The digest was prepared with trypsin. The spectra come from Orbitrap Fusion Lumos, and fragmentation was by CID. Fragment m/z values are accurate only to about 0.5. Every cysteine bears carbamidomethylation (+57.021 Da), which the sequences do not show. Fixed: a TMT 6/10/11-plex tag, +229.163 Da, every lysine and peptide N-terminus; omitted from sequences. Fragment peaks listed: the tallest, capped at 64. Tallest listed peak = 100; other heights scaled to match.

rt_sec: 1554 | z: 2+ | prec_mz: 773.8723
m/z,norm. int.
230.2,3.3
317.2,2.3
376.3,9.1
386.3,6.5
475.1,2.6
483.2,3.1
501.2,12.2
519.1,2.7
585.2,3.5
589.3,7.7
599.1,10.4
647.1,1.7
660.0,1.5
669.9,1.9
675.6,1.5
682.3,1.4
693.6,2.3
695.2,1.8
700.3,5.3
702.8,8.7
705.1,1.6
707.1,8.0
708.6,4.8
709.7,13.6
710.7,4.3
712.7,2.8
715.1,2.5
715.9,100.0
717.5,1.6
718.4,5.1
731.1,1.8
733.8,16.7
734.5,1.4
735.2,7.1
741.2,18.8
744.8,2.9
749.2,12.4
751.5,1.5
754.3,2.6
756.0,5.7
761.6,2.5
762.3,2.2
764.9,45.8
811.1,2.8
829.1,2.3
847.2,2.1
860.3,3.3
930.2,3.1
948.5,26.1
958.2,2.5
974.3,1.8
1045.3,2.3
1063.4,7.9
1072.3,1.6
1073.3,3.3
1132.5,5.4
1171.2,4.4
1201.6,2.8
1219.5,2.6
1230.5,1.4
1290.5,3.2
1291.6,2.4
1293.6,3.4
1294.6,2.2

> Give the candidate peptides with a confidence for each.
{"SS[+79.9663]DTEENVK": "confident"}

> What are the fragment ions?
317.2 -> b1, 376.3 -> y1, 386.3 -> b2-H3PO4, 501.2 -> b3-H3PO4, 589.3 -> y3, 599.1 -> b3, 718.4 -> y4, 764.9 -> precursor-H2O++, 811.1 -> b5-H2O, 829.1 -> b5, 860.3 -> b6-H3PO4, 948.5 -> y6, 958.2 -> b6, 974.3 -> b7-H3PO4, 1063.4 -> y7, 1072.3 -> b7, 1073.3 -> b8-H3PO4, 1132.5 -> y8-H3PO4, 1171.2 -> b8

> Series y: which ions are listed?
y1, y3, y4, y6 and y7.

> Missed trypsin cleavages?
It has none.

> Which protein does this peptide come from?
Myc proto-oncogene protein (MYC, P01106), residues 362 to 370.